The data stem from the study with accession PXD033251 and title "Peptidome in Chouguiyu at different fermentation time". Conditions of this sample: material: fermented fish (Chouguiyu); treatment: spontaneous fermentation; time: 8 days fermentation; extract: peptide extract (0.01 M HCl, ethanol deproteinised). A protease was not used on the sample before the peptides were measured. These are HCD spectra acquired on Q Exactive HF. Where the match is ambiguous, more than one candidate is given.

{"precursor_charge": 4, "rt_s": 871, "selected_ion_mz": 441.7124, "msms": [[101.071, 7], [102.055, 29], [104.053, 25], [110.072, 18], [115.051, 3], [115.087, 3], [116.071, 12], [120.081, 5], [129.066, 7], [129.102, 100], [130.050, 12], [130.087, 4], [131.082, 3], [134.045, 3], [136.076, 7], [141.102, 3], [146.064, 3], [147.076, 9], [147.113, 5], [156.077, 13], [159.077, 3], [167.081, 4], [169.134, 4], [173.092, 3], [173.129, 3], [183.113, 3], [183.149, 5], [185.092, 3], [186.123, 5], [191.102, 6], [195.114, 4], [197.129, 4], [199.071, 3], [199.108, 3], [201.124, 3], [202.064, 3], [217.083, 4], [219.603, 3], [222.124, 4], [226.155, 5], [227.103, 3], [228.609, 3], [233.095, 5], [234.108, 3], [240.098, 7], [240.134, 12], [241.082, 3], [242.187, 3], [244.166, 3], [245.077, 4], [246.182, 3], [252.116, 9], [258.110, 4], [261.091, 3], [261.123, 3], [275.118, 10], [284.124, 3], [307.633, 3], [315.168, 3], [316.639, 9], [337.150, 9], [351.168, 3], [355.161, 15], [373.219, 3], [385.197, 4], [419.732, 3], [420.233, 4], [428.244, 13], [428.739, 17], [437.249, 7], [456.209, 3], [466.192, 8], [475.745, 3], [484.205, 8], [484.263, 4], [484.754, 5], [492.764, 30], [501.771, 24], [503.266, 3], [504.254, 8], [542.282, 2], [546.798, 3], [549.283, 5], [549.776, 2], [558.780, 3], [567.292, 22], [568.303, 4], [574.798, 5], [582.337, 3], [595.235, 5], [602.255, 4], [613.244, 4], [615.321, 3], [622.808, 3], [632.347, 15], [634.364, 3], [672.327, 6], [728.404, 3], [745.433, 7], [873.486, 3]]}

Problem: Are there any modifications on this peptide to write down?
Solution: Modifications to report: none.

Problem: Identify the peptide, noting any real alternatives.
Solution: EKDEEMEQIKRNSQ (confident)

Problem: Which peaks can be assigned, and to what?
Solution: 147.08 = y1; 234.11 = y2; 504.25 = y4; 632.35 = y5; 745.43 = y6; 373.22 = y6^2; 873.49 = y7; 437.25 = y7^2; 501.77 = y8^2; 567.29 = y9^2; 129.07 = y1-H2O; 130.05 = y1-NH3; 217.08 = y2-NH3; 615.32 = y5-NH3; 728.40 = y6-NH3; 428.24 = y7-H2O^2; 428.74 = y7-NH3^2; 492.76 = y8-H2O^2; 558.78 = y9-NH3^2; 622.81 = y10-H2O^2; 240.13 = b2-H2O; 355.16 = b3-H2O; 484.21 = b4-H2O; 613.24 = b5-H2O; 102.06 = a1; 101.07 = immonium Q; 104.05 = immonium M

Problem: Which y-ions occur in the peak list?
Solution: y1, y2, y4, y5, y6, y7, y8 and y9.

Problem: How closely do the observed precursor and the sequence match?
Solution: Error +2.8 ppm vs. calculated m/z 441.7112.

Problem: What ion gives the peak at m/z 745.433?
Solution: For m/z 745.433, the assignment is y6: the last 6 residues (IKRNSQ), charge 1+.